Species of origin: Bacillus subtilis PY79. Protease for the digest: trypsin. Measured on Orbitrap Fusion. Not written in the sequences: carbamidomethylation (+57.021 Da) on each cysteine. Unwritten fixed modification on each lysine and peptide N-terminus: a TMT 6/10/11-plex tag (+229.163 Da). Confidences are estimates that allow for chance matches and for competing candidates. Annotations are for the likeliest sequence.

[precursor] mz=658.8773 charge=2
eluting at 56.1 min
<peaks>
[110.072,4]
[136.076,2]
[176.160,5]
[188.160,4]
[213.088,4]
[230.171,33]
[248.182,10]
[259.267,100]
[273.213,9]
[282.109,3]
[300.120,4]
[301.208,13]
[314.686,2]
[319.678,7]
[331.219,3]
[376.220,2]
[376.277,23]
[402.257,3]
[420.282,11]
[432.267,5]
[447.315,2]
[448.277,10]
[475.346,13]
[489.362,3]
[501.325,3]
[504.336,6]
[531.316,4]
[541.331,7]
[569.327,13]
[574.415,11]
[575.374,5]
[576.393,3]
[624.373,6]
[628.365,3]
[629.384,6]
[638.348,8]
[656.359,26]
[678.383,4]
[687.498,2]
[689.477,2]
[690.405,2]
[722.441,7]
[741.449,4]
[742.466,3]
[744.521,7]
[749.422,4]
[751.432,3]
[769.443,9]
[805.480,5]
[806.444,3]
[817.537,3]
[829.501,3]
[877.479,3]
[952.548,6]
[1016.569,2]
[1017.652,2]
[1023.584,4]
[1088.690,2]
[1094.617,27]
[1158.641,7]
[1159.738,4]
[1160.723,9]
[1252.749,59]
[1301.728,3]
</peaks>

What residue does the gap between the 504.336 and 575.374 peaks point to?
The residue mass of alanine (A) is 71.037, which matches the gap of 71.038.

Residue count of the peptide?
Its length is 8 residues.

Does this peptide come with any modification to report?
Yes. The peptide carries the following: oxidation on M3.

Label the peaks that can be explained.
* 230.171 = whole tag
* 273.213 = a1
* 301.208 = b1
* 376.277 = y1
* 420.282 = a2
* 447.315 = y2
* 448.277 = b2
* 504.336 = y3
* 531.316 = b3-CH4SO
* 575.374 = y4
* 678.383 = b4-CH4SO
* 722.441 = y5
* 749.422 = b5-CH4SO
* 805.480 = y6-CH4SO
* 806.444 = b6-CH4SO
* 877.479 = b7-CH4SO
* 952.548 = y7-CH4SO

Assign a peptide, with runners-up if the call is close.
AFM[Oxidation]FAGAK
Confidence: 0.99

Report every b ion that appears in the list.
b1 and b2.

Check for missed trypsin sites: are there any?
No missed cleavages.

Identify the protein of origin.
Uncharacterized protein YpgQ (ypgQ, P54168), residues 137 to 144.

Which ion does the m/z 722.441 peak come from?
The peak at m/z 722.441 belongs to y5, i.e. the last 5 residues (FAGAK), charge 1+.